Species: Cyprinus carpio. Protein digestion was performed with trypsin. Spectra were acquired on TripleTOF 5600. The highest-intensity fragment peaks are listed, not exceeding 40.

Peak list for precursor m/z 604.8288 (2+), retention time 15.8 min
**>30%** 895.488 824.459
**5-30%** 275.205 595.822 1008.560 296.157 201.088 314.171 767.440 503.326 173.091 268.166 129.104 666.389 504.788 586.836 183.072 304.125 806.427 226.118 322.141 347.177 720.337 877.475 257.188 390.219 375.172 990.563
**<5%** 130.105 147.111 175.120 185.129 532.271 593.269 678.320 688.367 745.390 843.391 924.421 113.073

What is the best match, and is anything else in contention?
EAIAGTYIDKK
Estimated probability: 99%

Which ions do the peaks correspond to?
mz,ion
129.10,y1-H2O
147.11,y1
173.09,a2
185.13,AI internal
201.09,b2
275.21,y2
296.16,b3-H2O
314.17,b3
322.14,GTY internal
503.33,y4
504.79,y9++
595.82,precursor-H2O++
666.39,y5
767.44,y6
806.43,y7-H2O
824.46,y7
877.48,y8-H2O
895.49,y8
990.56,y9-H2O
1008.56,y9